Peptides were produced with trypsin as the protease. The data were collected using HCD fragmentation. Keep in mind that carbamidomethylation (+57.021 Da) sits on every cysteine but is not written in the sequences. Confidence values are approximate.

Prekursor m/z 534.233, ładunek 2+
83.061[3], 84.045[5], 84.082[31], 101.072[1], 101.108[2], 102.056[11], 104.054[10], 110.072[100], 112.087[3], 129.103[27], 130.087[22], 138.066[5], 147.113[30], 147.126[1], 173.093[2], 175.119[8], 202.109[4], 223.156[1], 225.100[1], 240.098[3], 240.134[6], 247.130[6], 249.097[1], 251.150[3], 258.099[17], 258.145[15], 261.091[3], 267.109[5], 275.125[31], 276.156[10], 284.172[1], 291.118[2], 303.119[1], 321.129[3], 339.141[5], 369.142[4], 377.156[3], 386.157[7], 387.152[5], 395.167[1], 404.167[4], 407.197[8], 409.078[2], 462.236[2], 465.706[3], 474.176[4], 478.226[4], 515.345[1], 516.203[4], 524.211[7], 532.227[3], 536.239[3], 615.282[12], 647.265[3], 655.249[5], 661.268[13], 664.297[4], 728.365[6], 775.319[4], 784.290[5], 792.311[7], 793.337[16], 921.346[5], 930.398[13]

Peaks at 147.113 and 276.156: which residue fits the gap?
Delta = 129.043; match: glutamate (E) (residue mass 129.043).

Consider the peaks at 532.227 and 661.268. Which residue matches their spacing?
Gap of 129.041 observed, consistent with residue mass 129.043 for glutamate (E).

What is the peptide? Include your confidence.
HHEQEMEK (99%)

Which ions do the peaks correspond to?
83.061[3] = n/a, 84.045[5] = Imm-E-18, 84.082[31] = Imm-K-17, 101.072[1] = Imm-Q, 101.108[2] = Imm-K, 102.056[11] = Imm-E, 104.054[10] = Imm-M, 110.072[100] = Imm-H, 112.087[3] = n/a, 129.103[27] = y1-18, 130.087[22] = y1-17, 138.066[5] = n/a, 147.113[30] = y1, 147.126[1] = n/a, 173.093[2] = n/a, 175.119[8] = n/a, 202.109[4] = n/a, 223.156[1] = n/a, 225.100[1] = n/a, 240.098[3] = n/a, 240.134[6] = n/a, 247.130[6] = a2, 249.097[1] = int(HE-18), 251.150[3] = n/a, 258.099[17] = n/a, 258.145[15] = y2-18, 261.091[3] = int(EM), 267.109[5] = int(HE), 275.125[31] = b2, 276.156[10] = y2, 284.172[1] = n/a, 291.118[2] = n/a, 303.119[1] = n/a, 321.129[3] = n/a, 339.141[5] = n/a, 369.142[4] = int(EQE-18), 377.156[3] = int(HEQ-18), 386.157[7] = b3-18, 387.152[5] = int(EQE), 395.167[1] = int(HEQ), 404.167[4] = b3, 407.197[8] = y3, 409.078[2] = n/a, 462.236[2] = n/a, 465.706[3] = y7^2, 474.176[4] = n/a, 478.226[4] = n/a, 515.345[1] = n/a, 516.203[4] = n/a, 524.211[7] = int(HEQE), 532.227[3] = b4, 536.239[3] = y4, 615.282[12] = n/a, 647.265[3] = y5-17, 655.249[5] = n/a, 661.268[13] = b5, 664.297[4] = y5, 728.365[6] = n/a, 775.319[4] = n/a, 784.290[5] = n/a, 792.311[7] = b6, 793.337[16] = y6, 921.346[5] = b7, 930.398[13] = y7

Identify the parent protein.
Keratin, type I cytoskeletal 23 (KRT23, Q9C075), residues 209 to 216.

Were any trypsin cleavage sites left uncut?
No.

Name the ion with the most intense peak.
Identity of m/z 110.072: Imm-H - the immonium ion of histidine.

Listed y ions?
y1, y2, y3, y4, y5, y6 and y7.